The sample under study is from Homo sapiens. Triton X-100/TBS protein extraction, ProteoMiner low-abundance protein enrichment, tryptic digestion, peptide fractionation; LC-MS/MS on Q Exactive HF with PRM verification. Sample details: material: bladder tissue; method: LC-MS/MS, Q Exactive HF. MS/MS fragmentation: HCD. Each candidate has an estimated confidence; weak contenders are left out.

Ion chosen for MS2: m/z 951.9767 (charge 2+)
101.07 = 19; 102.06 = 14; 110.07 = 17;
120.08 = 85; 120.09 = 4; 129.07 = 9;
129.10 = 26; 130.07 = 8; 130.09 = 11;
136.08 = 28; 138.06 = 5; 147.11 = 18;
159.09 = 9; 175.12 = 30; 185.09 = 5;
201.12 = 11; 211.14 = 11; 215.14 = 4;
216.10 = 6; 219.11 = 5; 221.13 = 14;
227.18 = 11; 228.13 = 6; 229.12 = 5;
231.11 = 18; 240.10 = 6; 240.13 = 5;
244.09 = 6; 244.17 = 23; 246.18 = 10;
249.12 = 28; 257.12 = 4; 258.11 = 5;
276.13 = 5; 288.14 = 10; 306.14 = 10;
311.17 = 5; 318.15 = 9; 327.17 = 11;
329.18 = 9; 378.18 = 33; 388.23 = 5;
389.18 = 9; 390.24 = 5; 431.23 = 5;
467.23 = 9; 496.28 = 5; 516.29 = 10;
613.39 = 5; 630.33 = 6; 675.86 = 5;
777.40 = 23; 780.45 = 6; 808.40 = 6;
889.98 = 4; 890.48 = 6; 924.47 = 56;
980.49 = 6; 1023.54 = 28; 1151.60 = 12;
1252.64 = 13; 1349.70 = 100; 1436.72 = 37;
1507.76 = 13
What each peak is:
175.12 → y1
388.23 → y3
516.29 → y5
630.33 → y6
777.40 → y7
924.47 → y8
1023.54 → y9
1151.60 → y10
1252.64 → y11
1349.70 → y12
1436.72 → y13
1507.76 → y14
249.12 → b2
467.23 → b4
231.11 → b2-H2O
378.18 → b3-H2O
221.13 → a2
129.07 → int. GA
185.09 → int. SP
219.11 → int. FA
228.13 → int. QV
288.14 → int. FAS-H2O
306.14 → int. FAS
311.17 → int. TQV-H2O
327.17 → int. PTQ
329.18 → int. TQV
101.07 → Imm-Q
120.08 → Imm-F
Likeliest peptide: FTFASPTQVFFNGANVR
ID confidence: very high
PTMs: none
Matched intensity: 65%
Bond coverage: 13 of 16
Protein match: ATP synthase F(1) complex subunit delta, mitochondrial (ATP5F1D, P30049)
Organism: Homo sapiens
Order not shown by the fragments: F1-T2, G13-A14, N15-V16